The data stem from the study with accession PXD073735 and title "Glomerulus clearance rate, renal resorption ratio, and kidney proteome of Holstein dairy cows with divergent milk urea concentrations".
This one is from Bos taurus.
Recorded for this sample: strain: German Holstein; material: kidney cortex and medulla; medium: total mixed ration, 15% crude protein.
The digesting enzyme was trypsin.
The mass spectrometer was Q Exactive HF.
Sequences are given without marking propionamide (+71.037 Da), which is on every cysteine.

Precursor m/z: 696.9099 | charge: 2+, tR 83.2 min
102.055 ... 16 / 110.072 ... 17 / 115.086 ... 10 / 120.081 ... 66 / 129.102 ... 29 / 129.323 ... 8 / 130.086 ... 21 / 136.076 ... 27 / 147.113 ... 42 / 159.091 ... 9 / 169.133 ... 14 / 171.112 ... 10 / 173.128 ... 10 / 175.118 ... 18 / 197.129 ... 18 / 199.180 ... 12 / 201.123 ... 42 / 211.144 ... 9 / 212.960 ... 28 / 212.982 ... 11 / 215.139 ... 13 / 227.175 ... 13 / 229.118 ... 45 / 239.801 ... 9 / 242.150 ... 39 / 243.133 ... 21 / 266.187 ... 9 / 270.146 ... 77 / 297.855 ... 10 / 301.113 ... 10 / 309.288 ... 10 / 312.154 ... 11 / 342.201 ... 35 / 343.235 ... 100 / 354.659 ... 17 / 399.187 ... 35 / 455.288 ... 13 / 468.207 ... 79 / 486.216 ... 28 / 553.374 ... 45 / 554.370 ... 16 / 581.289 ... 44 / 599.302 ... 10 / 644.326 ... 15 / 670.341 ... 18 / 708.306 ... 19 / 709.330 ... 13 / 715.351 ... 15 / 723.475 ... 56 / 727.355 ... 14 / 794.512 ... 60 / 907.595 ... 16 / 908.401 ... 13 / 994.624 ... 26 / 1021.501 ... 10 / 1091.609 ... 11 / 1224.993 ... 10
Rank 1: (fo)-GALESLAGLPLPVK
Assignment confidence: good
Other possibilities: -
Intensity explained: 64% | Backbone bonds with an ion: 9 of 13 | Protein: Xaa-Arg dipeptidase (PM20D2, G3X6X9) | Location: 139-152 | Organism: Bos taurus | Measured neutral mass: 1391.805 Da | Residues whose order the peaks leave open: G1-L3, P10-L11, P12-V13
Peak annotations:
y3	343.235
b5-H2O	468.207
b3	270.146
y8	794.512
y7	723.475
y5	553.374
b6-H2O	581.289
internal SL	201.123
y1	147.113
a3	242.150
b4	399.187
y1-H2O	129.102
b5	486.216
y10	994.624
y1-NH3	130.086
internal LE	243.133
internal PV	197.129
b7	670.341
y9	907.595
imm. E	102.055
b8	727.355
internal PV-CO	169.133
internal LE-CO	215.139
b6	599.302
internal SL-CO	173.128
internal GL	171.112
internal LP	211.144